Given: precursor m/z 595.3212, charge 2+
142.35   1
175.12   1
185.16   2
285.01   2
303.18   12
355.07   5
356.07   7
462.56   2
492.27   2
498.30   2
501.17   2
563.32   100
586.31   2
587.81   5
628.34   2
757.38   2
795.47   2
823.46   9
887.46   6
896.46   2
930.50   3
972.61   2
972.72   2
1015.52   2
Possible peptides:
1. IVREM[Oxidation]LEQR (0.90)
Modified residues: oxidation on M5 | Formula: C49H88N16O16S | Precursor mass error: -0.5 ppm | Bonds covered: 3 of 8
Ion assignments: 175.12 is y1 | 303.18 is y2 | 498.30 is b4 | 887.46 is b7 | 1015.52 is b8 | 628.34 is y5-64 | 757.38 is y6-64 | 823.46 is b7-64 | 185.16 is a2 | 563.32 is p-64(2+) | 586.31 is p-18(2+)

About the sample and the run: The biological source of the sample is Spironucleus salmonicida. Sample conditions: extract: native anti-HA co-immunoprecipitation eluate. Peptides were generated by digestion with trypsin. MS instrument: Orbitrap Fusion Lumos.